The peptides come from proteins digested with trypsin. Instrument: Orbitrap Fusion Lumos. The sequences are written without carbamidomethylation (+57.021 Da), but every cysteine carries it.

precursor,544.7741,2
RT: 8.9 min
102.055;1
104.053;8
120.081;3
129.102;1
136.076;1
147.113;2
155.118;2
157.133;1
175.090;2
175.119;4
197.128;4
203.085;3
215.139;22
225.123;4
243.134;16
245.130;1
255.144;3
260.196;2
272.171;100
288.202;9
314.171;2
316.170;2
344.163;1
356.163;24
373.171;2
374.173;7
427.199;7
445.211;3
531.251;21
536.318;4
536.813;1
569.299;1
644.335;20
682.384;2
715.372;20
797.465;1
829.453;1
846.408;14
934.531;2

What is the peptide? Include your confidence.
ELMALGSDPR, 0.99

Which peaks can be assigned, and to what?
272.171 → y2
356.163 → b3-H2O
215.139 → a2
531.251 → y5
644.335 → y6
715.372 → y7
243.134 → b2
846.408 → y8
104.053 → Imm-M
374.173 → b3
427.199 → b4-H2O
175.119 → y1
225.123 → b2-H2O
203.085 → internal MA
445.211 → b4
255.144 → y2-NH3
175.090 → internal MA-CO
373.171 → internal LGSD
316.170 → internal LMA
102.055 → a1
245.130 → internal LM